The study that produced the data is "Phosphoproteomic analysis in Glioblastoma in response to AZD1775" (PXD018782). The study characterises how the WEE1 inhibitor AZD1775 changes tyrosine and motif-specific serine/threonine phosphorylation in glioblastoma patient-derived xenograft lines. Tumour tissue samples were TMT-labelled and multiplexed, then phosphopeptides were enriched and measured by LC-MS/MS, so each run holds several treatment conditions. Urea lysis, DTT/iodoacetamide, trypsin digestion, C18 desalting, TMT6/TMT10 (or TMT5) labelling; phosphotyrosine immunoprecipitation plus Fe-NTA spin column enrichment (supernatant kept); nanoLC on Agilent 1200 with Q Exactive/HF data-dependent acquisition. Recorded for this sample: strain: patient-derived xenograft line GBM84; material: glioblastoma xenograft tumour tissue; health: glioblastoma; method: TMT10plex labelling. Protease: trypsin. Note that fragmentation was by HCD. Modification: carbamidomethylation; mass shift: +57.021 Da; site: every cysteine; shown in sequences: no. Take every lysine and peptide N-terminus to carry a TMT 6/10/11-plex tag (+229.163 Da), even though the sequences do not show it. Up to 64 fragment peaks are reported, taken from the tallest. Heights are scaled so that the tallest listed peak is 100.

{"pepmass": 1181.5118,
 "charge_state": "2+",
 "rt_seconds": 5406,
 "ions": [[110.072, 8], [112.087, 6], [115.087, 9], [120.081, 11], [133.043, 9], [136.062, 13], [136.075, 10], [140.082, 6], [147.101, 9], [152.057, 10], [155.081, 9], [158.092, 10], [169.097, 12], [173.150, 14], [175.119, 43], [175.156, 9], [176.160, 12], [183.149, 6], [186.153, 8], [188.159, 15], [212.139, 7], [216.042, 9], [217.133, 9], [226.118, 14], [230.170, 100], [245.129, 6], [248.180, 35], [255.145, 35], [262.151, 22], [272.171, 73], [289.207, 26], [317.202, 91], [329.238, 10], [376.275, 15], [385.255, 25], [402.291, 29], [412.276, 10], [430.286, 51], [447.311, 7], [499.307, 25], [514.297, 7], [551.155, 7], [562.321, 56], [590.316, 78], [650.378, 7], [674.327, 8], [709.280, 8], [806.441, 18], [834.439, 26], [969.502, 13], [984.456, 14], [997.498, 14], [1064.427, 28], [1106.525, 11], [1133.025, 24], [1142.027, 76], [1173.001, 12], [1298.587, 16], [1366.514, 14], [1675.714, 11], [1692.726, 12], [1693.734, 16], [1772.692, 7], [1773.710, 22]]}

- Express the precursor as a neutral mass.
  A neutral mass of 2361.009 Da follows from (m/z − 1.00728) × 2.

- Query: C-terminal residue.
  Arginine (R)

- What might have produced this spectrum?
  SLCPFYGEDFY(+79.97)CEIPR
P(correct): 99%
Other possibilities: nothing close

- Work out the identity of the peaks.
  112.087 = imm. R-NH3, 120.081 = imm. F, 133.043 = imm. C(cam), 136.075 = imm. Y, 158.092 = y1-NH3, 175.119 = y1, 216.042 = imm. Y(ph), 217.133 = internal PF-CO, 230.170 = cleaved tag, 245.129 = internal PF, 255.145 = y2-NH3, 272.171 = y2, 289.207 = a1, 317.202 = b1, 385.255 = y3, 402.291 = a2, 412.276 = b2-H2O, 430.286 = b2, 514.297 = y4, 562.321 = a3, 590.316 = b3, 674.327 = y5, 709.280 = internal PFYGED, 806.441 = a5, 834.439 = b5, 969.502 = a6, 997.498 = b6, 1064.427 = y7, 1173.001 = p-NH3^2+, 1298.587 = b9, 1772.692 = y13